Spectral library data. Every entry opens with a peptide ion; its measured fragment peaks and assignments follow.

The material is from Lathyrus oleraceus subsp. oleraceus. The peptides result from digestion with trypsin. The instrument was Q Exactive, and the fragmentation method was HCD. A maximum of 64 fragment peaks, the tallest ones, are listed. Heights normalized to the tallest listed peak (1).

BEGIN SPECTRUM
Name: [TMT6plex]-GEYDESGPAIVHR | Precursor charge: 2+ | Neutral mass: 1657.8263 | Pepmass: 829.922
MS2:
110.072[0.78] [immonium H]
112.087[0.07] [immonium R-NH3]
116.071[0.13]
138.066[0.06]
155.093[0.08]
156.077[0.06]
158.092[0.17] [y1-NH3+]
166.061[0.06]
169.097[0.07] [internal PA]
173.150[0.07]
175.119[1.00] [y1+]
180.088[0.10]
186.153[0.13]
188.160[0.10]
220.108[0.08]
226.118[0.09] [internal GPA]
230.170[0.74] [cleaved tag]
234.135[0.06]
237.134[0.23] [internal VH]
245.076[0.06] [internal DE]
252.145[0.27]
259.197[0.08] [a1+]
278.124[0.07]
287.191[0.27] [b1+]
295.152[0.34] [y2-NH3+]
311.207[0.07]
312.148[0.06]
312.178[0.21] [y2+]
388.240[0.34] [a2+]
394.219[0.13] [y3-NH3+]
398.239[0.06]
411.246[0.12] [y3+]
416.234[0.46] [b2+]
424.182[0.07]
442.195[0.06]
447.200[0.05]
475.210[0.06]
509.275[0.06]
551.303[0.18] [a3+]
579.298[0.17] [b3+]
594.897[0.05]
622.337[0.06]
692.420[0.13] [y6+]
694.324[0.69] [b4+]
749.444[0.07] [y7+]
795.374[0.12] [a5+]
807.925[0.06]
823.367[0.25] [b5+]
836.474[0.18] [y8+]
910.402[0.19] [b6+]
949.410[0.13] [b7-H2O+]
965.517[0.38] [y9+]
967.420[0.45] [b7+]
1064.473[0.10] [b8+]
1107.517[0.24] [a9+]
1135.513[0.41] [b9+]
1227.541[0.06]
1248.594[0.18] [b10+]
1347.661[0.08] [b11+]
1484.692[0.09]
1486.696[0.07]
1501.709[0.19]
1503.724[0.20]
1504.722[0.27]
END SPECTRUM
P(correct): 99%

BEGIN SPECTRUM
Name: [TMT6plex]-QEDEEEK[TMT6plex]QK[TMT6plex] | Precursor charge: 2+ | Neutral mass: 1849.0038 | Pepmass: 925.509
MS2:
155.126[0.06]
156.123[0.06]
157.133[0.05]
158.130[0.04]
158.136[0.07]
159.133[0.05]
173.149[0.08]
175.156[0.04]
176.160[0.07]
186.153[0.05]
188.160[0.11]
229.166[0.04]
230.170[1.00] [cleaved tag]
247.196[0.05]
313.244[0.03]
330.233[0.15] [a1+]
358.228[0.19] [b1+]
376.275[0.17] [y1+]
431.299[0.04]
459.276[0.07] [a2+]
486.325[0.02] [y2-H2O+]
487.273[0.08] [b2+]
487.307[0.02] [y2-NH3+]
504.334[0.13] [y2+]
505.281[0.02]
602.298[0.32] [b3+]
624.863[0.10] [y6++]
659.848[0.03]
703.347[0.03] [a4+]
704.466[0.03]
723.877[0.03]
731.340[0.09] [b4+]
738.376[0.02]
746.882[0.05]
832.389[0.04] [a5+]
846.447[0.02]
846.947[0.03]
860.381[0.08] [b5+]
861.591[0.09] [y3+]
916.505[0.04] [prec-H2O++]
916.999[0.04] [prec-NH3++]
961.433[0.03] [a6+]
989.423[0.09] [b6+]
990.633[0.06] [y4+]
1006.455[0.03]
1091.599[0.03]
1117.524[0.02]
1119.679[0.04] [y5+]
1189.559[0.02]
1230.710[0.02] [y6-H2O+]
1248.720[0.08] [y6+]
1320.628[0.02]
1337.654[0.02]
1346.682[0.05] [b7+]
1363.736[0.05] [y7+]
1474.750[0.04] [b8+]
1492.779[0.06] [y8+]
1537.761[0.03]
1620.850[0.03]
1674.866[0.04]
1677.875[0.04]
1691.881[0.12]
1692.886[0.23]
1695.899[0.18]
END SPECTRUM
P(correct): 99%